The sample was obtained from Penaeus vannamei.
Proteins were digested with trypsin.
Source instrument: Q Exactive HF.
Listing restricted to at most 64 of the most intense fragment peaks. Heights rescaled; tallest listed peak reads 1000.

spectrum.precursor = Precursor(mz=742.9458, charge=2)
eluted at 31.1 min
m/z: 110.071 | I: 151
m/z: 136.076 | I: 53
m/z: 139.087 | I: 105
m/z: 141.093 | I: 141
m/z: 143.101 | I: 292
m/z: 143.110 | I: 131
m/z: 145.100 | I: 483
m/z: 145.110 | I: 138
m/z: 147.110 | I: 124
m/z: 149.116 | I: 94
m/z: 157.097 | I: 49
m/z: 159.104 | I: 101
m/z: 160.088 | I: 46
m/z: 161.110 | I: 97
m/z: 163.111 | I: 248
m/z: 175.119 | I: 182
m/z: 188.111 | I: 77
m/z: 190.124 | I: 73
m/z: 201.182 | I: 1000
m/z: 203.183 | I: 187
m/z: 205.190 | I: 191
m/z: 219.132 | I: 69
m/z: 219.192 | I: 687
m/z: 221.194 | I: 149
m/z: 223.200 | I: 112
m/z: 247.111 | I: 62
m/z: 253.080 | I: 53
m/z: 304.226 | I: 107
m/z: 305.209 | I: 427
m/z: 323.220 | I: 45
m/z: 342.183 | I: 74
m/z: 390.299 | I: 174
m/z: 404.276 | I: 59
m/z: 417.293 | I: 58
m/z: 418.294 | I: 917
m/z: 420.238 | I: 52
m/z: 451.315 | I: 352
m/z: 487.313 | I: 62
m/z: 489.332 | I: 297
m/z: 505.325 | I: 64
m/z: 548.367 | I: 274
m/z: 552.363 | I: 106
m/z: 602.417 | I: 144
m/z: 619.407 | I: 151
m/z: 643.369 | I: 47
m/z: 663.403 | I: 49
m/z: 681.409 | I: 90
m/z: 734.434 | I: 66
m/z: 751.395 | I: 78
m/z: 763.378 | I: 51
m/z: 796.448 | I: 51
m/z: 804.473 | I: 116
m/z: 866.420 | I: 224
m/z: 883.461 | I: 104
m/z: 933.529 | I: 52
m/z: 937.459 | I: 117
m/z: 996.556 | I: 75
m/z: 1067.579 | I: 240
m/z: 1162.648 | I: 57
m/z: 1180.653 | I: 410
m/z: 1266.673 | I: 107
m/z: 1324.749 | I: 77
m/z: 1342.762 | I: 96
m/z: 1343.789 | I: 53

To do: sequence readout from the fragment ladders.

The 2+ precursor ion, m/z 742.9458, has neutral mass 1483.877 Da.

y series, C-terminal residue first, counted from water plus a proton (19.018):
y1 451.315: +432.297 = K(+304.21)
y2 552.363: +101.048 = T
y3 681.409: +129.046 = E
y5 883.461: +202.052 = possibly D + S
y6 996.556: +113.095 = L/I
y7 1067.579: +71.023 = A
Intact peptide (MH+) less the final y ion: 417.31 = L/I with the terminal +304.21

b ladder as read from the N-terminus, with a proton (1.007) as the base:
b1 418.294: +417.287 = L/I with the terminal +304.21
b2 489.332: +71.038 = A
b3 602.417: +113.085 = L/I
b5 804.473: +202.056 = possibly D + S
b6 933.529: +129.056 = E
Remainder from the last b ion to MH+ minus water: 533.34 = possibly K(+304.21) + T

So far the sequence reads (itraq8)-LAL[202.056]ETK(itraq8), with masses in place of the unread parts. L is written for L/I.

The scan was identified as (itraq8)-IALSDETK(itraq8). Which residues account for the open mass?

202.056 Da is SD, whose residues add up to 202.059.
The peptide's calculated mass is 1483.871 Da.

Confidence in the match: secure, 99%
Fragment ions:
tag ion 305.21
a1+ 390.30
b1+ 418.29
y1+ 451.32
b2+ 489.33
y2+ 552.36
b3+ 602.42
y3-H2O+ 663.40
y3+ 681.41
precursor-NH3++ 734.43
b5+ 804.47
y5+ 883.46
b6+ 933.53
y6+ 996.56
y7+ 1067.58